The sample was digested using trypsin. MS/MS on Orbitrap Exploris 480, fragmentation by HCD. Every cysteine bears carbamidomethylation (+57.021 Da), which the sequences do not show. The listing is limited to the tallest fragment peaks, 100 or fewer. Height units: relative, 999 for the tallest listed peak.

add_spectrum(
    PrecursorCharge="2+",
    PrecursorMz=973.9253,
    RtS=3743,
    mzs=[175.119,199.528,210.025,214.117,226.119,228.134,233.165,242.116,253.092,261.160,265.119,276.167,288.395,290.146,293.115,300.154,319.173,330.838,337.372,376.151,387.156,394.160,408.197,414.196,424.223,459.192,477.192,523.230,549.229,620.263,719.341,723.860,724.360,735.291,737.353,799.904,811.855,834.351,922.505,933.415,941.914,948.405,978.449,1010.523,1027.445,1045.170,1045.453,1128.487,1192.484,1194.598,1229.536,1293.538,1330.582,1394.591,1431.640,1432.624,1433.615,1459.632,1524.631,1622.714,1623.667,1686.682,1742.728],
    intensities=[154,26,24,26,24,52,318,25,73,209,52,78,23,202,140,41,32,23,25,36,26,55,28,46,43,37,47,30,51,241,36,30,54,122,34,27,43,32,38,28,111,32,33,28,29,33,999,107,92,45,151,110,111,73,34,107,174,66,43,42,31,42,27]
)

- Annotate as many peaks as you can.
  y1 +R (175.119), y2 +D (290.146), y5 +SGD (549.229), y6 +A (620.263), y7 +D (735.291), y8 +V (834.351), y9 +N (948.405), y10 +P (1045.453), y10^2+ (523.230), y11 +M(+15.99) (1192.484), y12 +T (1293.538), y13 +T (1394.591), y15 +YE (1686.682), b2 +FI (261.160), b3 +Y (424.223), y10-18 (1027.445), y11-64 (1128.487), y12-64 (1229.536), y13-64 (1330.582), y14-64 (1459.632), b6-18 (737.353), a2 (233.165), int(NV) (214.117), int(YE-28) (265.119), int(YE) (293.115), int(YET-18) (376.151), int(YET) (394.160)

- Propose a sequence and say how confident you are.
  FIYETTM(+15.99)PNVDASGDDR, probability 99%

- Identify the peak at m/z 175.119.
  m/z 175.119 corresponds to y1, i.e. the last residue (R), charge 1+.

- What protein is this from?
  DUF1857 family protein (Rmet_1392, Q1LNK1), residues 146 to 162.

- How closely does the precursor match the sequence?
  The theoretical value, m/z 973.9255, yields a relative error of -0.2 ppm.

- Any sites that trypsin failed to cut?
  No, none.